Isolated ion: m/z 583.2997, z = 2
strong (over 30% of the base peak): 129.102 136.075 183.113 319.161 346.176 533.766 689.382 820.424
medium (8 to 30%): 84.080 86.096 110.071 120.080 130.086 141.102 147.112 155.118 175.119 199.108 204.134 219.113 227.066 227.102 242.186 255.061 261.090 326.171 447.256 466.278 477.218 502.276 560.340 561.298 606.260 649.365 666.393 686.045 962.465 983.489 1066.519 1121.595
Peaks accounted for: nothing assigned
Ranking: unidentified
Precursor neutral mass: 1164.585 Da

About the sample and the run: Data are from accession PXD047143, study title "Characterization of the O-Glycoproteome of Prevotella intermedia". Sampled organism(s): Prevotella intermedia ATCC 25611 = DSM 20706. The sample: strain: ATCC 25611. Digestion: trypsin. What were the spectra measured on? Orbitrap Fusion Lumos.